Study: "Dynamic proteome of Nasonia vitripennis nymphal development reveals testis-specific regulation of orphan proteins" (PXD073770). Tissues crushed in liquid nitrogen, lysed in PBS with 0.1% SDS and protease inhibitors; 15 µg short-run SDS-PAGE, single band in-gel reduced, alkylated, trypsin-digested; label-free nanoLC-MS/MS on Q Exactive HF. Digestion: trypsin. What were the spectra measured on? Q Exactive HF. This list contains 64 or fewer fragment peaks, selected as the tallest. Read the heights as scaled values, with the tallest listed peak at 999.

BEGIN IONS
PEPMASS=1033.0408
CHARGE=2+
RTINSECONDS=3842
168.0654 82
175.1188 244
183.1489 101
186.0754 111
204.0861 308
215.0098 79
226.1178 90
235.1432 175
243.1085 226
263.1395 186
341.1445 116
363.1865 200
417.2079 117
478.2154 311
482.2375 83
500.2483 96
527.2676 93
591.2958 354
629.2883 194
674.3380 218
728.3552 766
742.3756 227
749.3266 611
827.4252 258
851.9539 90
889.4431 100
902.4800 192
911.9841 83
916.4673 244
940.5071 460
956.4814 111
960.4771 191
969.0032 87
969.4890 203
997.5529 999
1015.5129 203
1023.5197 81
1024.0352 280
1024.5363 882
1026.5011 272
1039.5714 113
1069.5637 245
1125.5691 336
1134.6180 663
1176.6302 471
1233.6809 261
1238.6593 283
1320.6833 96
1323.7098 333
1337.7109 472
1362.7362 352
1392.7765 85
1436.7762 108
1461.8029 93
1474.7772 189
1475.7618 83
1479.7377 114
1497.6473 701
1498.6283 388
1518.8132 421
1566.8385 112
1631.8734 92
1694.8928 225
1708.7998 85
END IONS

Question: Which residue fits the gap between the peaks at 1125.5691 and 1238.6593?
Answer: gap=113.0902; residue=leucine or isoleucine (L/I); residue mass=113.0841

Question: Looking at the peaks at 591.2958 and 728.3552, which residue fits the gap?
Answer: The step is 137.0594; histidine (H) has residue mass 137.0589 and matches it.

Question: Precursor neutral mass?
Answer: 2064.067 Da, which is the difference m/z − 1.00728 multiplied by 2.

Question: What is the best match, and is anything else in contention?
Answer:
- NGAKEELFHVLVHLDESK | secure

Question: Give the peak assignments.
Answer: y3 at 363.1865, y4 at 478.2154, y5 at 591.2958, y6 at 728.3552, y7 at 827.4252, y8 at 940.5071, y9 at 1039.5714, y10 at 1176.6302, y11 at 1323.7098, y12 at 1436.7762, y14 at 1694.8928, y15^2+ at 911.9841, b3 at 243.1085, b5 at 500.2483, b6 at 629.2883, b7 at 742.3756, b8 at 889.4431, b9 at 1026.5011, b10 at 1125.5691, b11 at 1238.6593, b12 at 1337.7109, b13 at 1474.7772, b15^2+ at 851.9539, b16^2+ at 916.4673, b5-18 at 482.2375, b12-17 at 1320.6833, parent-18^2+ at 1024.0352, parent-17^2+ at 1024.5363